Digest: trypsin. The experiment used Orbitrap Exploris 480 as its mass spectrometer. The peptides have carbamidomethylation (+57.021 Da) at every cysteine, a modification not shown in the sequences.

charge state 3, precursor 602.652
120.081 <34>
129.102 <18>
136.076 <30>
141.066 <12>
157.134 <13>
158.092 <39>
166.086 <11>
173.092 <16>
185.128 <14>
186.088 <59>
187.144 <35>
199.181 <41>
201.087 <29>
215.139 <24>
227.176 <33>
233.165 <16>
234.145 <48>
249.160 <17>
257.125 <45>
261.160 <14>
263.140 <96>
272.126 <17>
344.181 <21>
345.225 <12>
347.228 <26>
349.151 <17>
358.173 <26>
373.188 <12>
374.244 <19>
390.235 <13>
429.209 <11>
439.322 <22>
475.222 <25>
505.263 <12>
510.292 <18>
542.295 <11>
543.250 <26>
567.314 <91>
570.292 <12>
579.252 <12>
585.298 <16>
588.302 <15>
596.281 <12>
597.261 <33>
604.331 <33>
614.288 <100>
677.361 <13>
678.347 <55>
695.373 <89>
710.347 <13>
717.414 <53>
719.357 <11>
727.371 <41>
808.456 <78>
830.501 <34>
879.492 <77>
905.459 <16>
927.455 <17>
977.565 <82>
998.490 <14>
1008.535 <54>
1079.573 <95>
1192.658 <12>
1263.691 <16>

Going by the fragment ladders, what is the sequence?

Precursor m/z 602.652, charge 3+, neutral mass 1804.934 Da.

For the y series, read from the C-terminus and start from water plus a proton (19.018):
y2 234.145: +215.127 = perhaps K + S (order unknown)
y3 347.228: +113.083 = L/I
y4 510.292: +163.064 = Y
y5 567.314: +57.022 = G
y6 695.373: +128.059 = Q
y7 808.456: +113.083 = L/I
y8 879.492: +71.036 = A
y9 1008.535: +129.043 = E
y10 1079.573: +71.038 = A
y11 1192.658: +113.085 = L/I
y12 1263.691: +71.033 = A
Beyond the last y ion, up to the whole peptide (MH+): 542.25 = a gap of unknown composition

b-ion ladder, read starting at the N-terminus, from a single proton (1.007):
b2 186.088: +185.081 = perhaps A + N, or G + Q (order unknown)
b3 257.125: +71.037 = A
b4 358.173: +101.048 = T
b6 543.250: +185.077 = perhaps A + N, or G + Q (order unknown)
b7 614.288: +71.038 = A
b8 727.371: +113.083 = L/I
b10 927.455: +200.084 = perhaps A + E (order unknown)
b11 998.490: +71.035 = A

Reading, N- to C-terminus: [185.081]AT[185.077]ALAEALQGYL[215.127] (unresolved stretches are given as masses). I and L are not distinguished.

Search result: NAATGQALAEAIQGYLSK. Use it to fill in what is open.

185.081 = NA (calculated 185.080)
185.077 = GQ (calculated 185.080)
215.127 = SK (calculated 215.127)
Its calculated mass is 1804.932 Da, and the precursor gives 1804.934.

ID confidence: 99%
Fragment ions: 234.145 is y2; 347.228 is y3; 510.292 is y4; 567.314 is y5; 695.373 is y6; 808.456 is y7; 879.492 is y8; 1008.535 is y9; 1079.573 is y10; 1192.658 is y11; 1263.691 is y12; 186.088 is b2; 257.125 is b3; 358.173 is b4; 543.250 is b6; 614.288 is b7; 727.371 is b8; 927.455 is b10; 998.490 is b11; 129.102 is y1-H2O; 677.361 is y6-H2O; 678.347 is y6-NH3; 596.281 is b7-H2O; 597.261 is b7-NH3; 710.347 is b8-NH3; 158.092 is a2; 157.134 is int. AL-CO; 173.092 is int. AT; 185.128 is int. AL; 201.087 is int. AE; 272.126 is int. AEA; 349.151 is int. QGY; 136.076 is imm(Y)